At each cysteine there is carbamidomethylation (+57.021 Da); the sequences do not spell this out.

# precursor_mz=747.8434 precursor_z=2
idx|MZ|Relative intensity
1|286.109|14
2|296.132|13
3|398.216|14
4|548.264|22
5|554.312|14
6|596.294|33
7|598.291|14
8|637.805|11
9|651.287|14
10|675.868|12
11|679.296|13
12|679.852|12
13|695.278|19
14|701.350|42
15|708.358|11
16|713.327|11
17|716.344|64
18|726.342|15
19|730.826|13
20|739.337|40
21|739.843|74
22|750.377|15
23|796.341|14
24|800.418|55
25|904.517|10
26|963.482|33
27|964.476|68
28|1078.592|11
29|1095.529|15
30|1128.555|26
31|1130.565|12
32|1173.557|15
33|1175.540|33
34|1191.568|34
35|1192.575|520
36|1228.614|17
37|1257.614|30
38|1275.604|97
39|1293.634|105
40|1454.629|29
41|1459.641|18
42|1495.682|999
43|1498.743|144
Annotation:
1275.604  y11-NH3+
800.418  y7+
701.350  y6+
739.337  p-NH3++
1191.568  y10+
963.482  y8+
596.294  y10++
695.278  b6+
398.216  y3+
554.312  y5+
286.109  b3-H2O+
637.805  y11-H2O++
Call: DSTPMYVM(ox)GVNHK
Conf.: very likely
Molecular formula: C63H99N17O21S2 | Share of listed intensity explained: 15% | Bonds covered: 6 of 12 | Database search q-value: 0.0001 | Precursor neutral mass: 1493.672 Da | Order not shown by the fragments: D1-T3, P4-M5, G9-V10, N11-K13

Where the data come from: Species: Phytophthora nicotianae. Recorded for this sample: material: zoospore flagella membrane fraction; time: zoospore stage; medium: V8 liquid medium, then 2% water agar for 7 days, zoospores released in water; extract: membrane-enriched (Mem-PER), SDS-PAGE gel band in-gel tryptic digest. The proteins had been digested by trypsin. Data were collected on timsTOF Pro.